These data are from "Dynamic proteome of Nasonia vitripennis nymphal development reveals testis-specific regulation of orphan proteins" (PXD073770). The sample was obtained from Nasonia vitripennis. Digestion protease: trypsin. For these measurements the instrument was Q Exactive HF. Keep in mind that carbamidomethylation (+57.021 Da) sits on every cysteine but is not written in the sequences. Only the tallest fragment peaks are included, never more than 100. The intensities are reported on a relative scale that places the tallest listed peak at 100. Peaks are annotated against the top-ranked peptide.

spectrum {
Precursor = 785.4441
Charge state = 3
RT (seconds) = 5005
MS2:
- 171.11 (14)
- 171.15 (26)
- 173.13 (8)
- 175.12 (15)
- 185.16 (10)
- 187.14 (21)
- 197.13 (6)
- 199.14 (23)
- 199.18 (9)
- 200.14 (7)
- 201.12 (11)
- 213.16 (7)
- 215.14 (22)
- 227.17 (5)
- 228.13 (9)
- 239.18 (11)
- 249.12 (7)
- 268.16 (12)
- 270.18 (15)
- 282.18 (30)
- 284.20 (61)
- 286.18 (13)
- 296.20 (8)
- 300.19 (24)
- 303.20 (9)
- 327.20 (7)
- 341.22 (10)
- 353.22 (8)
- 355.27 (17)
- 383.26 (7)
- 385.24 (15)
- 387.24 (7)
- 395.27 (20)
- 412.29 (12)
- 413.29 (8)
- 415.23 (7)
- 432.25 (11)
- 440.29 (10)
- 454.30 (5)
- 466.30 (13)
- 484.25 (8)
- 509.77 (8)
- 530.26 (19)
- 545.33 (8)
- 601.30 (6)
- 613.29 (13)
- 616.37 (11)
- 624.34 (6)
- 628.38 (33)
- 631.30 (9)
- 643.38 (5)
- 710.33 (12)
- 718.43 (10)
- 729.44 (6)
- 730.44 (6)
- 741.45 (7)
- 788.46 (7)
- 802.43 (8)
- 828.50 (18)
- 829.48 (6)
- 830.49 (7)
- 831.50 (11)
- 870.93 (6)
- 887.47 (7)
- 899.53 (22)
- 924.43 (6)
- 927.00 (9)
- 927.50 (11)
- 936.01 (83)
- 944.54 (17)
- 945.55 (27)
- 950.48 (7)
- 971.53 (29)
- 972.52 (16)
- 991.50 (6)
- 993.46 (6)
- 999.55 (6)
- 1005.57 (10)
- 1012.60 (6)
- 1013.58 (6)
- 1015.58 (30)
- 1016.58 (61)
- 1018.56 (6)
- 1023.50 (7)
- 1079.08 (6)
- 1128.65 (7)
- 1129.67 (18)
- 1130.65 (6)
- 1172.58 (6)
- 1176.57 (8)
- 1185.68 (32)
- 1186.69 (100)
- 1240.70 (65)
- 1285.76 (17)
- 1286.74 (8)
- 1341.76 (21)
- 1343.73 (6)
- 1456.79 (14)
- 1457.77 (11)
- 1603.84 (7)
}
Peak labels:
a_2+	171.15
y_1+	175.12
b_2+	199.14
internal PGL	268.16
b_3-H2O+	282.18
internal TIA	286.18
b_3+	300.19
internal VTIA	385.24
b_4-H2O+	395.27
internal PGLF	415.23
b_5-H2O+	466.30
internal PGLFD	530.26
y_5+	628.38
y_6+	741.45
y_14++	802.43
y_7+	828.50
y_16++	887.47
y_8+	899.53
y_17-H2O++	927.00
y_17-NH3++	927.50
y_17++	936.01
y_18++	971.53
y_9+	1012.60
y_11+	1240.70
y_12+	1341.76
y_13+	1456.79
y_14+	1603.84
Best candidate: VVTIAPGLFDTPMLASLPEKVR, 99%
Elemental formula: C108H180N26O30S
Mass error: +1.1 ppm
Bonds covered: 15 of 21
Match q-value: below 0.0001
Source protein: 3-hydroxyacyl-CoA dehydrogenase type-2 (100114736, A0A7M7G9I7)
Protein positions: 187-208
Protein's organism: Nasonia vitripennis
Order not fixed by the main ion series: G7-L8, P12-M13, P18-V21
Likely co-fragmented peptide: LGLVGLANTLAIEGVK, charge 2, m/z 784.48; its peaks: b_2+ 171.11, b_3+ 284.20, y_3+ 303.20, b_4+ 383.26, y_4+ 432.25, b_5+ 440.29, y_5+ 545.33, y_6+ 616.37, y_9+ 944.54, y_10+ 1015.58, y_12+ 1185.68